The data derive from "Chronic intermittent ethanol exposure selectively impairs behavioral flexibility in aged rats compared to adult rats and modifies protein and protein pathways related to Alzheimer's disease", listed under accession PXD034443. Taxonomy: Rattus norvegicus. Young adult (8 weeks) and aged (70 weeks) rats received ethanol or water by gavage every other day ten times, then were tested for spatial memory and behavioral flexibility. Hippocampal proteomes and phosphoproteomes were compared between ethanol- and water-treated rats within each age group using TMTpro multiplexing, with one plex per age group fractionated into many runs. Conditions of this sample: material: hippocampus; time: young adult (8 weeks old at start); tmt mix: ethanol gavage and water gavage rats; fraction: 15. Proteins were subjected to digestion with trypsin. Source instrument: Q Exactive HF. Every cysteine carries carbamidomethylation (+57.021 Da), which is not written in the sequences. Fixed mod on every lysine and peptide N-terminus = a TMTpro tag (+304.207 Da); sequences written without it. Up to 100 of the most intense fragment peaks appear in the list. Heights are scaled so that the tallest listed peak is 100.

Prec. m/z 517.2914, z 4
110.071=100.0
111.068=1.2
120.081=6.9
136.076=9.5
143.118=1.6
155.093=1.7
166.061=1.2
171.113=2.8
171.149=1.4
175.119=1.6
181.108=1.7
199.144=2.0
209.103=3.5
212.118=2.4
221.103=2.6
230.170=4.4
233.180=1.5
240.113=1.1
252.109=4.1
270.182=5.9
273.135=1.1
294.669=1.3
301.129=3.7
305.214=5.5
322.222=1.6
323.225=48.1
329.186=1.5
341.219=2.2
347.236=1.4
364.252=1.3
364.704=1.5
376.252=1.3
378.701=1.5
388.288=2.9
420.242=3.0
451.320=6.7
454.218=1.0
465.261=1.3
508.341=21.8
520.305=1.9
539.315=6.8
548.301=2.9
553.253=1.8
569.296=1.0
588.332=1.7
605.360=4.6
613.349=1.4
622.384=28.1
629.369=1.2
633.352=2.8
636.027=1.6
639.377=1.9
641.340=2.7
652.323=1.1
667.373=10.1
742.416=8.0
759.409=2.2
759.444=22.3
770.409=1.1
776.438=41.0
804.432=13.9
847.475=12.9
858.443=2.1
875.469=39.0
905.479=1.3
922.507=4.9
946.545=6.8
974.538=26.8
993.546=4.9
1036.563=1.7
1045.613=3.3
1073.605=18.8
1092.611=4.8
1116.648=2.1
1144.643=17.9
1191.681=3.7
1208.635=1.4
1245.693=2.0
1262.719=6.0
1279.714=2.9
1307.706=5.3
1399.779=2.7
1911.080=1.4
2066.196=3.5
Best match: FSQHAVVAYHNGK
Chance of being right: 0.99
Chemical formula: C82[13C]14H146N22[15N]4O24; Calculated mass: 2065.1354 Da; Precursor mass error: +0.5 ppm; Matched intensity: 81%; Backbone bonds with an ion: 11 of 12; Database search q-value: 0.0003; Species: Rattus norvegicus; Measured neutral mass: 2065.136 Da
Explained peaks:
- y1, 451.320
- y2, 508.341
- y3, 622.384
- y4, 759.444
- y5, 922.507
- y6, 993.546
- y7, 1092.611
- y8, 1191.681
- y9, 1262.719
- y10, 1399.779
- b2, 539.315
- b3, 667.373
- b4, 804.432
- b5, 875.469
- b6, 974.538
- b7, 1073.605
- b8, 1144.643
- b9, 1307.706
- y3-NH3, 605.360
- y4-NH3, 742.416
- y5-NH3, 905.479
- y9-NH3, 1245.693
- b5-NH3, 858.443
- a3, 639.377
- a4, 776.438
- a5, 847.475
- a6, 946.545
- a7, 1045.613
- a8, 1116.648
- a9, 1279.714
- int(AV-CO), 143.118
- int(AV), 171.113
- int(VV-CO), 171.149
- int(HA-CO), 181.108
- int(VV), 199.144
- int(HA), 209.103
- int(HN), 252.109
- int(AVV), 270.182
- int(YH-CO), 273.135
- int(YH), 301.129
- int(AVVA), 341.219
- immonium H, 110.071
- immonium F, 120.081
- immonium Y, 136.076
- cleaved tag, 305.214